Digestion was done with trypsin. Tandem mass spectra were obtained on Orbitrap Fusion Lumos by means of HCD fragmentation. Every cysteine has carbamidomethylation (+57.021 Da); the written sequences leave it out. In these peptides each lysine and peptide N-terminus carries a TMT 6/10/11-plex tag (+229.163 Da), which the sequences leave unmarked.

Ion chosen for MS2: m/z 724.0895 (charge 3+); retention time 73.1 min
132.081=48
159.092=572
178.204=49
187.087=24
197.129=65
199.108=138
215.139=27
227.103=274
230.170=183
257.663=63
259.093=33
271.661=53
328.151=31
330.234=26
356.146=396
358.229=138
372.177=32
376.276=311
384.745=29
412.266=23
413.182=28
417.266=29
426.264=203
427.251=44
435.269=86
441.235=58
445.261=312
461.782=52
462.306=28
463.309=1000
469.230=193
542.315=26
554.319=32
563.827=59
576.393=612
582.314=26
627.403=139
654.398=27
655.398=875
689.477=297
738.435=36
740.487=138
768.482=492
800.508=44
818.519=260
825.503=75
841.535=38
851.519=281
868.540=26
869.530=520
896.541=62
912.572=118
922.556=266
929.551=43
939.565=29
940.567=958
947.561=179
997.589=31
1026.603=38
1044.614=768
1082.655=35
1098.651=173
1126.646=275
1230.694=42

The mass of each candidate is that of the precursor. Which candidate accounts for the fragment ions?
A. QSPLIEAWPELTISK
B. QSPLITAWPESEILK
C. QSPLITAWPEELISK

Selected: C, QSPLITAWPEELISK. Counting the matched b and y ions gives 8 for A, 13 for B and 16 for C.

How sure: firm, 99%
Fragment ions: 463.309 (y2), 940.567 (b7), 655.398 (b4), 1044.614 (y7), 576.393 (y3), 159.092 (W immonium), 869.530 (b6), 768.482 (b5), 356.146 (internal-PEE), 445.261 (b2), 376.276 (y1), 689.477 (y4), 851.519 (b6-18), 1126.646 (b8), 227.103 (internal-PE), 922.556 (b7-18), 818.519 (y5), 469.230 (internal-PEEL), 230.170 (cleaved tag), 947.561 (y6), 1098.651 (a8), 627.403 (a4), 199.108 (internal-PE-28), 740.487 (a5), 358.229 (b1), 912.572 (a7), 197.129 (internal-IT-18), 800.508 (y5-18), 427.251 (b2-18), 929.551 (y6-18), 1230.694 (y8), 841.535 (a6), 1026.603 (y7-18), 259.093 (internal-EE), 372.177 (internal-EEL), 417.266 (a2), 413.182 (internal-WPE), 215.139 (internal-IT), 542.315 (b3), 330.234 (a1), 582.314 (internal-PEELI)